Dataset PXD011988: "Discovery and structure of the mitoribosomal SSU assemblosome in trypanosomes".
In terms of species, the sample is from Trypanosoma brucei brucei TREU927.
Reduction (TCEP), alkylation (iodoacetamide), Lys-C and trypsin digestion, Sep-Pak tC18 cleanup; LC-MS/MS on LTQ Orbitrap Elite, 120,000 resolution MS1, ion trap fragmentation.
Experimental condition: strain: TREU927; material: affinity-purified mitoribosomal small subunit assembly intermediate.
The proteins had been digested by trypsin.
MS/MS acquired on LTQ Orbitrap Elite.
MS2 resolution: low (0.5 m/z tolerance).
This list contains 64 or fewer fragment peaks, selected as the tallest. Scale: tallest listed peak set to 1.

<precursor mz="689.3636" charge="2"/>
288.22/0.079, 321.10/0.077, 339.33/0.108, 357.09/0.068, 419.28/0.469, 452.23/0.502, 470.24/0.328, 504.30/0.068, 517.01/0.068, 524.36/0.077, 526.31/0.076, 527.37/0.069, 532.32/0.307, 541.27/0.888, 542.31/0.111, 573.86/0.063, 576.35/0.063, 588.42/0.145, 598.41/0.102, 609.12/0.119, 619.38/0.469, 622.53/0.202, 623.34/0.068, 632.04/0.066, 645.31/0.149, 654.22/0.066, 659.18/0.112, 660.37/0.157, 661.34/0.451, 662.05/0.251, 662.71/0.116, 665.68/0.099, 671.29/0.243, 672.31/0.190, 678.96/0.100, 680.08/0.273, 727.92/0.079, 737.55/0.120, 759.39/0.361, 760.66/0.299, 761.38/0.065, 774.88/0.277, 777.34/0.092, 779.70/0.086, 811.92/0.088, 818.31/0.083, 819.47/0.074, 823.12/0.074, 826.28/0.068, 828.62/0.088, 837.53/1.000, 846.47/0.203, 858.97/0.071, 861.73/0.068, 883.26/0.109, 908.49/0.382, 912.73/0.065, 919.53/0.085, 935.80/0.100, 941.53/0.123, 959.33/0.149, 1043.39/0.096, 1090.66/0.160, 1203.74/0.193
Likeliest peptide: [Gln->pyro-Glu]-QASSLAFASLMLR
Confidence: 0.99
Modifications: cyclisation to pyroglutamate on the N-terminus
Theoretical neutral mass: 1376.7122 Da
Error: +0.3 ppm
Intensity explained: 54%
Source protein: Uncharacterized protein (Tb10.26.0050, Q389F9)
Protein's organism: Trypanosoma brucei
Measured neutral mass: 1376.713 Da
Order not shown by the fragments: Q1-A2, F7-A8
Peak identities: 288.22 is y2+, 357.09 is b4+, 419.28 is y3+, 452.23 is b5-H2O+, 470.24 is b5+, 524.36 is b6-NH3+, 532.32 is y4+, 541.27 is b6+, 542.31 is b6+ iso1, 598.41 is y11++, 619.38 is y5+, 660.37 is a7+, 671.29 is b7-NH3+, 759.39 is b8+, 837.53 is y7+, 846.47 is b9+, 908.49 is y8+, 941.53 is b10-H2O+, 1090.66 is y10-H2O+ or b11+, 1203.74 is b12+